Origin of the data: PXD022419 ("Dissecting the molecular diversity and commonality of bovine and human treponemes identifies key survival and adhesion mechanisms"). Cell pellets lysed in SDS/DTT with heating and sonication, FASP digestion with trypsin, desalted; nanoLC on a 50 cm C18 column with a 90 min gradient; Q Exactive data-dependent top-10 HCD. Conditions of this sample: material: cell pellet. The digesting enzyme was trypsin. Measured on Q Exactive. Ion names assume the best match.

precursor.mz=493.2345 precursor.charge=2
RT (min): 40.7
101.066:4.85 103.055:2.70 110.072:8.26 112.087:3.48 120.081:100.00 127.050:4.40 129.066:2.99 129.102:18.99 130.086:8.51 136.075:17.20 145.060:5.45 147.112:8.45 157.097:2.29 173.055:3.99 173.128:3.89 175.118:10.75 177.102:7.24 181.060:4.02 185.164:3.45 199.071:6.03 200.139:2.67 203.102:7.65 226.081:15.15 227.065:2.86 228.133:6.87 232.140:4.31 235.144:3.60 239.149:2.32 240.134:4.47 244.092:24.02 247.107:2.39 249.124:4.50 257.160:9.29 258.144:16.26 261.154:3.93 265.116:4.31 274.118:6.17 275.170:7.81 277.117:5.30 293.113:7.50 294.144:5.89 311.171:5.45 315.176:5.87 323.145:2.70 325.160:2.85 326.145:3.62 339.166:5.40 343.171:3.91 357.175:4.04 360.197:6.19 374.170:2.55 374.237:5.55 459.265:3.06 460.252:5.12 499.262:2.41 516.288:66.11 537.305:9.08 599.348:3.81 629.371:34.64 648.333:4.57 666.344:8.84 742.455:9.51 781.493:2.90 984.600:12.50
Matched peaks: y1 +K 147.112, y2 +Q 275.170, y3 +V 374.237, y4 +Y 537.305, y5 +E 666.344, b2 +DG 173.055, y1-H2O 129.102, y1-NH3 130.086, y2-H2O 257.160, y2-NH3 258.144, y5-H2O 648.333, y5-NH3 2+ 325.160, a2 145.060, imm(F) 120.081, imm(Y) 136.075
Best candidate: DGFEYVQK - 0.99
Mods: none
Theoretical neutral mass: 984.4553 Da
Matched intensity: 39%
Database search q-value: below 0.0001
Protein: DNA gyrase subunit B (gyrB, A0AA87NLT6)
Neutral mass: 984.454 Da
Residues the ladder does not order: D1-G2
Likely also present: ENLLGVQGR, charge 2, m/z 493.27; its peaks: y1 175.118, y2 232.140, b2 244.092, b3 357.175, y3 360.197, y4 459.265, y5 516.288, y6 629.371, y7 742.455